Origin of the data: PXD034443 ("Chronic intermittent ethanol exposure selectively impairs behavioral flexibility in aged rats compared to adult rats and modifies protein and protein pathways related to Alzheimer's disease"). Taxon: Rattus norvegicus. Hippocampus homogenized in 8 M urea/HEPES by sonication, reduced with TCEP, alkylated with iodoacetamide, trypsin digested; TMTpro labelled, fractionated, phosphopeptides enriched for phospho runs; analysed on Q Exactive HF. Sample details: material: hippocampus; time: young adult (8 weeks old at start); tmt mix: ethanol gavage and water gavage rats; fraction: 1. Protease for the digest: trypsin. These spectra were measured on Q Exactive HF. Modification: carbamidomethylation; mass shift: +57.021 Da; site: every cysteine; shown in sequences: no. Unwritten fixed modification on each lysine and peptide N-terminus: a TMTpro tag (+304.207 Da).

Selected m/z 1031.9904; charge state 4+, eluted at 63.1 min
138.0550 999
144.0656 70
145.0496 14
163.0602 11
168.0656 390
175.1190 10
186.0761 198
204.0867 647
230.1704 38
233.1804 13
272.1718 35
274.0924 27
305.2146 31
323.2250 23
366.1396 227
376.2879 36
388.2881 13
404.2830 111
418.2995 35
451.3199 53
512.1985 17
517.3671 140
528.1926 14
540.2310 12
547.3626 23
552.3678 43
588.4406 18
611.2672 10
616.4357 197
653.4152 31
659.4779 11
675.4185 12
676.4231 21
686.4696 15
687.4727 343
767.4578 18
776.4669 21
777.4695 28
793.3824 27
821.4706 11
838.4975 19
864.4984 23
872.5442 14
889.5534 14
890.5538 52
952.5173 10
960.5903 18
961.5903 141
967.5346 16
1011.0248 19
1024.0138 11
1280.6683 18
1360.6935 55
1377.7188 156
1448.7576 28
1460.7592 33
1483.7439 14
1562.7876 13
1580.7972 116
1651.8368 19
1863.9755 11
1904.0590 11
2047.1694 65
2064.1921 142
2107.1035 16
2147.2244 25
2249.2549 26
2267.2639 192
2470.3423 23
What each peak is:
138.06: oxonium HexNAc fragment
204.09: oxonium HexNAc
168.07: oxonium HexNAc-2H2O
687.47: b4
366.14: oxonium HexHexNAc
186.08: oxonium HexNAc-H2O
616.44: b3
2267.26: Y1
1377.72: y10
2064.19: Y0
517.37: b2
404.28: b1
144.07: oxonium HexNAc fragment
1360.69: y10-NH3
451.32: y1
552.37: y2
376.29: a1
305.21: intact tag
653.42: y3
1448.76: y11
2470.34: Y2
838.50: y5
1280.67: y9
767.46: y4
588.44: a3
512.20: oxonium HexHexNAcFuc
967.53: y6
528.19: oxonium Hex2HexNAc
540.23: int(PPSEE)
821.47: y5-NH3
659.48: a4
611.27: int(PPSEEA)
ID: VLVAPPSEEANTTK, glycosylated (about 2061 Da of glycan, composition uncertain)
Confidence in the match: 0.90
Observed mass: 4123.932 Da